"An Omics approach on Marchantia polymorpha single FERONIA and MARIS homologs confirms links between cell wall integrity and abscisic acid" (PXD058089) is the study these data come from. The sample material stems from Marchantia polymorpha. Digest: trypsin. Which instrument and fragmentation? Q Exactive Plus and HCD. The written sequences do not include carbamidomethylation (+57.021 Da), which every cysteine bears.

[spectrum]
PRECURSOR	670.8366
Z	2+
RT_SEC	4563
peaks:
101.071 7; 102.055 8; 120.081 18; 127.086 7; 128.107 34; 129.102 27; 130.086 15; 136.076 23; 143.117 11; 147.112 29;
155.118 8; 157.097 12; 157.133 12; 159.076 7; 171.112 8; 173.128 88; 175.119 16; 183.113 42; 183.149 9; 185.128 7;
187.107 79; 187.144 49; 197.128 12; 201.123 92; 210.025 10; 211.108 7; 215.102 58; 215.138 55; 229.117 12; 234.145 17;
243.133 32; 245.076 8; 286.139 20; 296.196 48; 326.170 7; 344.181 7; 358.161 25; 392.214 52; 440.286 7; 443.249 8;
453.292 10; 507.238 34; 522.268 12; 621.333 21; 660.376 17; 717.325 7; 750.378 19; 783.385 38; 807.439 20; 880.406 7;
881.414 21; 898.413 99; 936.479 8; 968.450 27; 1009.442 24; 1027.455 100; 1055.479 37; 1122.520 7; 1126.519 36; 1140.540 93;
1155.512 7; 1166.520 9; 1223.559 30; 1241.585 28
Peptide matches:
1. VTLEDLYN(deam)GTSK - 90%
PTMs: deamidation on N8 | Elemental formula: C58H93N13O23 | Error: +5.9 ppm | Intensity explained: 64% | Backbone bonds with an ion: 9 of 11 | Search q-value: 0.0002 | Protein match: Uncharacterized protein (Mp_5g00390, A0AAF6BDF6) | Position in protein: 129-140 | Taxon: Marchantia polymorpha | Neutral mass: 1339.659 Da
Annotated peaks: 147.112 (y1), 234.145 (y2), 392.214 (y4), 507.238 (y5), 783.385 (y7), 898.413 (y8), 1027.455 (y9), 1140.540 (y10), 1241.585 (y11), 201.123 (b2), 443.249 (b4), 129.102 (y1-H2O), 130.086 (y1-NH3), 880.406 (y8-H2O), 1009.442 (y9-H2O), 1122.520 (y10-H2O), 183.113 (b2-H2O), 296.196 (b3-H2O), 173.128 (a2), 159.076 (internal GT), 187.144 (internal TL-CO), 197.128 (internal TL-H2O), 215.138 (internal TL), 229.117 (internal DL), 243.133 (internal LE), 245.076 (internal ED), 326.170 (internal TLE-H2O), 344.181 (internal TLE), 358.161 (internal LED), 102.055 (imm E), 136.076 (imm Y)